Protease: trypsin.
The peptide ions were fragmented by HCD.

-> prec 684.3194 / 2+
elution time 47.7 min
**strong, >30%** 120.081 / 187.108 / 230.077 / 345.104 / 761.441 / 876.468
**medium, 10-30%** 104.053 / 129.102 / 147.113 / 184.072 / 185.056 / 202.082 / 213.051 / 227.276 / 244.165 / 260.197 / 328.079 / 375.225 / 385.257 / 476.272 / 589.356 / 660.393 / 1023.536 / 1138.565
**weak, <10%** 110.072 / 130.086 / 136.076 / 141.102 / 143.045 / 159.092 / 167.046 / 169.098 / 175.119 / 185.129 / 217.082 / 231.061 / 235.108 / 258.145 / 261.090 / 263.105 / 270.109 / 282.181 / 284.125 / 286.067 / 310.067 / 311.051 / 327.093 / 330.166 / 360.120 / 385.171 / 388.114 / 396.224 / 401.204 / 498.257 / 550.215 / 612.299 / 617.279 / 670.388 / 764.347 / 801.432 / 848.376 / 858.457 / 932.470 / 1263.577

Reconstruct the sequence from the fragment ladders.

With m/z 684.3194 and charge 2+, the precursor has a neutral mass of 1366.624 Da.

Stepping through the y ions from the C-terminus, beginning from water plus a proton (19.018):
y1 147.113: +128.095 = K
y2 260.197: +113.084 = L/I
y3 375.225: +115.028 = D
y4 476.272: +101.047 = T
y5 589.356: +113.084 = L/I
y6 660.393: +71.037 = A
y7 761.441: +101.048 = T
y8 876.468: +115.027 = D
y9 1023.536: +147.068 = F
y10 1138.565: +115.029 = D
Mass difference, last y ion to MH+: 229.07 = possibly D + N (order not shown)

From the N-terminus, the b series, with one proton (1.007) as its origin:
b2 230.077: +229.070 = possibly D + N (order not shown)
b3 345.104: +115.027 = D

Reading, N- to C-terminus: <229.070>DFDTALTDLK (unresolved stretches are given as masses). L is written for L/I.

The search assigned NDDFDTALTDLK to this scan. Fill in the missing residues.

Gap 229.070 -> ND (229.070)
The whole peptide comes to 1366.625 Da, against 1366.624 measured.

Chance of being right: 99%
Explained peaks:
* 120.08 = immonium F
* 129.10 = y1-H2O
* 130.09 = y1-NH3
* 147.11 = y1
* 185.13 = internal AL
* 202.08 = a2
* 213.05 = b2-NH3
* 217.08 = internal DT
* 230.08 = b2
* 231.06 = internal DD
* 235.11 = internal DF-CO
* 260.20 = y2
* 263.11 = internal DF
* 327.09 = b3-H2O
* 328.08 = b3-NH3
* 330.17 = internal LTD
* 345.10 = b3
* 375.23 = y3
* 401.20 = internal DTAL
* 476.27 = y4
* 589.36 = y5
* 660.39 = y6
* 761.44 = y7
* 858.46 = y8-H2O
* 876.47 = y8
* 1023.54 = y9
* 1138.57 = y10